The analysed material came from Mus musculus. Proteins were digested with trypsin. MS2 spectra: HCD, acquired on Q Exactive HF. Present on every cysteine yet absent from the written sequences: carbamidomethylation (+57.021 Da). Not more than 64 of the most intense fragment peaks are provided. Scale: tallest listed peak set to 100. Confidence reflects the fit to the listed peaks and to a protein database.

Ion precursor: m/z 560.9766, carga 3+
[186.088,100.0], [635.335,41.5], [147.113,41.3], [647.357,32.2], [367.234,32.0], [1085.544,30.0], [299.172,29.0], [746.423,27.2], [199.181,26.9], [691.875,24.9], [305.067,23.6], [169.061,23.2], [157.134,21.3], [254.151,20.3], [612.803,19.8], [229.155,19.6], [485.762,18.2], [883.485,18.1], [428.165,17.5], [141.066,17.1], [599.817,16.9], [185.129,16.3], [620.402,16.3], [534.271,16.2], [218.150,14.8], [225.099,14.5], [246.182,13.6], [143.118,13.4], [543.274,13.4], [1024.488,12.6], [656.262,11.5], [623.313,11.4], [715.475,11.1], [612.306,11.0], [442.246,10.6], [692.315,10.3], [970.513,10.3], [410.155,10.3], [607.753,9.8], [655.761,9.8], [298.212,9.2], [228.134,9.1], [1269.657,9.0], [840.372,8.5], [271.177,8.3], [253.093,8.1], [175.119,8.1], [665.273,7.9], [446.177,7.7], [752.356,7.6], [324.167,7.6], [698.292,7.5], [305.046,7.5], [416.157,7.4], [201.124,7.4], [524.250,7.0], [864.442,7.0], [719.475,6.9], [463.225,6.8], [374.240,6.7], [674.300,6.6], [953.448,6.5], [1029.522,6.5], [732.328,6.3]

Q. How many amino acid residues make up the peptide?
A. It contains 16 residues.

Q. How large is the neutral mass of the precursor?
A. Multiplying (m/z − 1.00728) by 3 gives a neutral mass of 1679.908 Da.

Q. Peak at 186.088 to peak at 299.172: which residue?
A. Subtraction gives 113.084, which matches the residue mass of leucine or isoleucine (L/I) (113.084).

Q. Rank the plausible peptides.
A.
1) ANLIAIDSHVLCGAVK (99%)

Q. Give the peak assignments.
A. 147.113 y1; 246.182 y2; 374.240 y4; 534.271 y5; 647.357 y6; 746.423 y7; 883.485 y8; 442.246 y8²⁺; 970.513 y9; 485.762 y9²⁺; 1085.544 y10; 543.274 y10²⁺; 599.817 y11²⁺; 1269.657 y12; 635.335 y12²⁺; 691.875 y13²⁺; 186.088 b2; 299.172 b3; 229.155 y2-NH3; 169.061 b2-NH3; 271.177 a3; 157.134 int(IA-CO); 185.129 int(IA); 225.099 int(SH); 228.134 int(NL); 298.212 int(LIA); 324.167 int(SHV)

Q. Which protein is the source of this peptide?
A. Complement C3 (C3, P01027), residues 1090 to 1105.

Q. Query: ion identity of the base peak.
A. At m/z 186.088: b2, corresponding to the first 2 residues (AN), charge 1+.